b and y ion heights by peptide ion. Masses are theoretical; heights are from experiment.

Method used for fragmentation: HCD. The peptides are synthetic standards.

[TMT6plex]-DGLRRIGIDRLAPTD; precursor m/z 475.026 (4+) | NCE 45
409.245, 100 "b9+++"
345.197, 69 "b1"
613.364, 40 "b9++"
134.045, 35 "y1"
402.219, 22 "b2"
461.279, 22 "b10+++"
499.309, 21 "b7++"
332.145, 14 "y3"
515.303, 12 "b3"
235.092, 11 "y2"
498.974, 10 "b11+++"
276.506, 8 "b5+++"
336.206, 8 "b4++"
414.256, 8 "b5++"
555.851, 6 "b8++"
333.208, 4 "b7+++"
518.302, 4 "y14+++"
671.404, 4 "b4"
370.903, 3 "b8+++"
787.394, 3 "y7"

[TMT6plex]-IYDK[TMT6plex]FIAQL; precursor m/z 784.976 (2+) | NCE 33
719.429, 100 "b8++"
619.881, 93 "b6++"
655.400, 92 "b7++"
563.339, 51 "b5++"
621.345, 40 "b3"
343.254, 25 "b1"
948.608, 25 "y6"
1226.698, 17 "y8"
489.805, 14 "b4++"
506.318, 7 "b2"
1125.671, 6 "b5"
260.160, 5 "y2"
1063.635, 5 "y7"
1238.755, 5 "b6"
1309.792, 4 "b7"
331.198, 3 "y3"
978.602, 3 "b4"

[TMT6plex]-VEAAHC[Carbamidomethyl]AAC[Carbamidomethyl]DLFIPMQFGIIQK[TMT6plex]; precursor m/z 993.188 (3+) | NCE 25
787.868, 100 "b12++"
1290.744, 81 "y9"
714.334, 64 "b11++"
844.410, 54 "b13++"
657.792, 38 "b10++"
645.876, 28 "y9++"
787.524, 16 "y5"
617.418, 13 "y3"
1687.813, 11 "b13"
504.334, 10 "y2"
934.592, 10 "y6"
376.276, 9 "y1"
1403.828, 8 "y10"
702.418, 7 "y10++"
600.279, 5 "b9++"
737.414, 5 "b5"
1574.729, 5 "b12"
520.263, 4 "b8++"
730.502, 4 "y4"
1193.691, 4 "y8"
449.226, 3 "b6++"
484.745, 3 "b7++"
897.445, 3 "b6"
1022.486, 3 "b16++"
1039.519, 3 "b8"
1062.651, 3 "y7"
1550.897, 3 "y11"
531.829, 2 "y7++"
892.937, 2 "b14++"
1096.020, 2 "b17++"

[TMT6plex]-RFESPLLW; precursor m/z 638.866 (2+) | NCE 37
480.279, 100 "b6++"
959.551, 50 "b6"
205.097, 43 "y1"
423.737, 40 "b5++"
536.821, 31 "b7++"
318.181, 19 "y2"
375.211, 16 "b4++"
662.382, 12 "b3"
1072.635, 12 "b7"
749.414, 11 "b4"
386.271, 7 "b1"
846.467, 7 "b5"
528.318, 3 "y4"
533.340, 2 "b2"

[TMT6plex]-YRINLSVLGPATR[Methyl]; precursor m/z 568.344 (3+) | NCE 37
515.294, 100 "y5"
189.135, 67 "y1"
628.378, 62 "y6"
623.379, 55 "b9++"
488.793, 48 "b6++"
538.327, 42 "b7++"
458.272, 35 "y4"
594.869, 25 "b8++"
814.478, 24 "y8"
727.446, 19 "y7"
229.640, 17 "y4++"
275.171, 15 "b2++"
707.424, 13 "b11++"
388.734, 12 "b4++"
361.219, 9 "y3"
445.276, 8 "b5++"
776.462, 8 "b4"
976.578, 7 "b6"
1075.646, 6 "b7"
290.182, 5 "y2"
393.234, 5 "b1"
1041.605, 5 "y10"
1245.752, 5 "b9"
258.150, 4 "y5++"
671.906, 4 "b10++"
757.948, 4 "b12++"
927.562, 4 "y9"
521.306, 3 "y10++"
549.335, 3 "b2"
1188.730, 3 "b8"
331.713, 2 "b3++"
889.546, 2 "b5"
1154.689, 2 "y11"
314.692, 1 "y6++"